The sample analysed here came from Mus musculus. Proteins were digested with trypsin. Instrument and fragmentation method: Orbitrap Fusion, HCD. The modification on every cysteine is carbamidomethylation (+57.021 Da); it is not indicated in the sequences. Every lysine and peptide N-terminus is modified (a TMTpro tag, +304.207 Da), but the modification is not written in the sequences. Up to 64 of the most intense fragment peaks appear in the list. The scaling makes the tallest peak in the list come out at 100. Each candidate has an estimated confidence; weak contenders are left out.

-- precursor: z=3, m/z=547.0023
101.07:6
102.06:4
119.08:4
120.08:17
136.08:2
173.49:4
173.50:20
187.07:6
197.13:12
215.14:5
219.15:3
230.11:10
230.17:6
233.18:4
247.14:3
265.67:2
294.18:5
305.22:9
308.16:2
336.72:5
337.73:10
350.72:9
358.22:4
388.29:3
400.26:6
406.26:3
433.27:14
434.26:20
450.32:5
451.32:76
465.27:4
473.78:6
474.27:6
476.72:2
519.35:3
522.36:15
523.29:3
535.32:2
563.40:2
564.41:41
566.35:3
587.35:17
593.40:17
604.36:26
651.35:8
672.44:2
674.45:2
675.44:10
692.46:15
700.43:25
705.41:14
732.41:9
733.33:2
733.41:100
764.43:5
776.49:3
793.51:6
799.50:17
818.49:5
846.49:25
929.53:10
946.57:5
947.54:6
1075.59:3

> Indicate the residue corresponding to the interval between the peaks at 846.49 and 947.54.
The distance between the peaks is 101.05, which fits the residue mass of threonine (T), 101.05.

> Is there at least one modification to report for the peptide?
No, none.

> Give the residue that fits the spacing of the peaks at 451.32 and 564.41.
Here the gap is 113.09, a match for leucine or isoleucine (L/I) with its residue mass of 113.08.

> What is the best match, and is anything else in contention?
EIGELTQLK (very high, 99%)

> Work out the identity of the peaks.
* 733.41 = b4
* 451.32 = y1
* 564.41 = y2
* 604.36 = b3
* 846.49 = b5
* 434.26 = b1
* 692.46 = y3
* 705.41 = a4
* 197.13 = LT-18 internal
* 675.44 = y3-17
* 230.11 = TQ internal
* 929.53 = b6-18
* 305.22 = intact tag
* 947.54 = b6
* 187.07 = GE internal
* 101.07 = imm Q
* 793.51 = y4
* 818.49 = a5
* 215.14 = LT internal
* 102.06 = imm E
* 776.49 = y4-17
* 406.26 = a1
* 519.35 = a2
* 1075.59 = b7
* 674.45 = y3-18

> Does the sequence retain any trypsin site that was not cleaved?
No, none.

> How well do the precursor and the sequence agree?
The calculated m/z is 547.0022, so the error is +0.1 ppm.

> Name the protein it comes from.
Ras suppressor protein 1 (Rsu1, Q01730), residues 175 to 183.

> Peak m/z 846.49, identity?
m/z 846.49 = b5; the first 5 residues (EIGEL), charge 1+.